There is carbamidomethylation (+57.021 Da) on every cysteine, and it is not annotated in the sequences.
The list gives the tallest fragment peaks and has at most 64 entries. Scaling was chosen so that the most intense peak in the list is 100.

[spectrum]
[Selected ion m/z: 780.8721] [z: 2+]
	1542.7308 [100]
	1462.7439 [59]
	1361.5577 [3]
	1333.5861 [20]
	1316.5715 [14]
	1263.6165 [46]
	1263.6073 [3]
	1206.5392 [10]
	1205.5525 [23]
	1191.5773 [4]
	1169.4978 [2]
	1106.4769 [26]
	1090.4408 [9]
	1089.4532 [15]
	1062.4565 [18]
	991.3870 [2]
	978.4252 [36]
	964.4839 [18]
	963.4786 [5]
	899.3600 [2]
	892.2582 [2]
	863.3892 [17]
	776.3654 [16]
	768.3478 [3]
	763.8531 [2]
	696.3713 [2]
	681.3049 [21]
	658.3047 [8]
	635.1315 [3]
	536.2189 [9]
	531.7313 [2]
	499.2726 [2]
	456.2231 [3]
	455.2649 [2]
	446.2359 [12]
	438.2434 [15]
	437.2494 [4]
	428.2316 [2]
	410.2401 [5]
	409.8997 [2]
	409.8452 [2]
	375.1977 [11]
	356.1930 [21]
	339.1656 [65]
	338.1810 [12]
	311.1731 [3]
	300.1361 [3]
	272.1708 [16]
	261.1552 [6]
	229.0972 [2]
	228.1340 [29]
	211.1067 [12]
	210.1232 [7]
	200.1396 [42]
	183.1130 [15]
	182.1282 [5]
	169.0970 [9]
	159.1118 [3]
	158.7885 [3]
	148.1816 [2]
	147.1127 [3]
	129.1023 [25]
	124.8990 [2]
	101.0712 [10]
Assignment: QVQVQDSGSWANNK
Match probability: 0.99
Chemical formula: C65H101N21O24
Monoisotopic mass: 1559.7328 Da
Precursor error: -2.0 ppm
Matched intensity: 49%
Cleavages seen: 10 of 13
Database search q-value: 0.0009
Protein's organism: Homo sapiens
Order taken from the database: Q1-V2, G8-W10
Fragment assignments: 147.11 y1; 261.16 y2; 375.20 y3; 446.24 y4; 776.37 y7; 863.39 y8; 978.43 y9; 1106.48 y10; 1205.55 y11; 228.13 b2; 356.19 b3; 455.26 b4; 129.10 y1-H2O; 1089.45 y10-NH3; 1316.57 y12-NH3; 658.30 y12-H2O²⁺; 210.12 b2-H2O; 211.11 b2-NH3; 338.18 b3-H2O; 339.17 b3-NH3; 437.25 b4-H2O; 768.35 b7-NH3; 101.07 a1; 200.14 a2

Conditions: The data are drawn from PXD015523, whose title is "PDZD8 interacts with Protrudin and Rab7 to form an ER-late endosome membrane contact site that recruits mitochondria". Organism(s): Homo sapiens. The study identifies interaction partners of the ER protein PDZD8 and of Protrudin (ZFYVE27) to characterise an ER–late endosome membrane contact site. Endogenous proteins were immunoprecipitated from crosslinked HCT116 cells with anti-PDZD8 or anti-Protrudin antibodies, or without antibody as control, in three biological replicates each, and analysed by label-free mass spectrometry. The sample: strain: HCT116; material: cells; treatment: DSP crosslinking; extract: immunoprecipitation, on-bead tryptic digest. Protein cleavage by trypsin. What were the spectra measured on? Q Exactive Plus. These are deconvoluted peaks, so an ion of higher charge, the precursor included, can appear at its 1+ m/z.